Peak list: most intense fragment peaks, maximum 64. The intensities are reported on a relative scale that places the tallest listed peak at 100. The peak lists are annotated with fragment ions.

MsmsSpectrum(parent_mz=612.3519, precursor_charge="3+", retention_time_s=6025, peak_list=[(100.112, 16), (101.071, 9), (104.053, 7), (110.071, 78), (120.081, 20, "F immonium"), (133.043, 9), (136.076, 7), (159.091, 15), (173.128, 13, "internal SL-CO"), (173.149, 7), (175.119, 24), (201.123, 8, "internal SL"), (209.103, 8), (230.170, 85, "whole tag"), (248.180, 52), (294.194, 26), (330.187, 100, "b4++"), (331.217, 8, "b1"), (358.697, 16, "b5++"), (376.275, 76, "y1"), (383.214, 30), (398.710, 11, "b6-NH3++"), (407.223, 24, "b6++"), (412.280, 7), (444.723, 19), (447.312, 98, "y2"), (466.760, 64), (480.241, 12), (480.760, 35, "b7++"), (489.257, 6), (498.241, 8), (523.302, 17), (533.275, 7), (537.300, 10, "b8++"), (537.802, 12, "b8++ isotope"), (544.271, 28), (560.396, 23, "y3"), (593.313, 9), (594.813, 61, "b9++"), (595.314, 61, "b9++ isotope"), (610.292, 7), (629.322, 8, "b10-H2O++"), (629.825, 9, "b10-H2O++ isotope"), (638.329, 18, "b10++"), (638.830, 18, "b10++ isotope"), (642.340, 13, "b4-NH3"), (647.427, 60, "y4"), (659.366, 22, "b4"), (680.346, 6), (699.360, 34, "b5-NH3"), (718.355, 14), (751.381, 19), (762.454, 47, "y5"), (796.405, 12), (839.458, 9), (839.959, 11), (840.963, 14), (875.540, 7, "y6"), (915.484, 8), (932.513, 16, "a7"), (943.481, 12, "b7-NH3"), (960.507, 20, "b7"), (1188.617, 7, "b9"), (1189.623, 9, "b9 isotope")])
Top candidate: [TMT6plex]-TRGDGPFIDSLAK[TMT6plex]
Estimated confidence: firm, 99%
Not ruled out: -
Calculated monoisotopic mass: 1834.0354 Da
Precursor error: -0.9 ppm
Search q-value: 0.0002
Protein: Arpin (Arpin, Q9D0A3)
Location: 162-174
Protein's organism: Mus musculus
Residues the ladder does not order: R2-D4

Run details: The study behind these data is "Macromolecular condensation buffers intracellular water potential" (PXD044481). The sample is from Mus musculus. Recorded for this sample: material: primary lung fibroblasts; tmt channels: control, hypoosmotic, hyperosmotic, low temperature, high temperature (duplicates) mixed in one run. The proteins were cleaved with trypsin. The spectra come from Q Exactive, and fragmentation was by HCD.